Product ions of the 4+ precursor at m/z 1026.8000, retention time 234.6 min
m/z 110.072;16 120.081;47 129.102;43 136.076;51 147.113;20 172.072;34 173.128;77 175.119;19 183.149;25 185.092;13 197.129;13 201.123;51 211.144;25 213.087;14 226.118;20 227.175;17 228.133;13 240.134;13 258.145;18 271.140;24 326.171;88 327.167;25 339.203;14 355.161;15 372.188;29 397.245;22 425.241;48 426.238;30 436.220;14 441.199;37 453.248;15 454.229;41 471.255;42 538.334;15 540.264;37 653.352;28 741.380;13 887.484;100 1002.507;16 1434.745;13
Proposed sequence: SLGNVIDPLDVIYGISLQGLHNQLLNSNLDPSEVEKAK with an M+1 precursor
Estimated confidence: weak, 50%
Other contenders: anything else [weak, 50%]
Measured neutral mass: 4103.171 Da (M+1 peak)
Matched peaks: 147.113 is y1 | 887.484 is y8 | 1002.507 is y9 | 201.123 is b2 | 258.145 is b3 | 372.188 is b4 | 471.255 is b5 | 129.102 is y1-H2O | 240.134 is b3-H2O | 355.161 is b4-NH3 | 453.248 is b5-H2O | 454.229 is b5-NH3 | 173.128 is a2 | 172.072 is int GN | 183.149 is int PL-CO | 185.092 is int PS | 211.144 is int PL | 213.087 is int DP | 227.175 is int LL | 228.133 is int LN | 271.140 is int GNV | 326.171 is int IDP | 425.241 is int VIDP | 441.199 is int DPLD | 110.072 is immonium H | 136.076 is immonium Y

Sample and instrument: Sample source (organism): Homo sapiens. Experimental condition: material: primary fibroblasts; treatment: untreated control; extract: cytoplasmic fraction; method: LC-MS/MS data-dependent, Q Exactive, label-free. The digestion used trypsin. Fragmentation was done with HCD.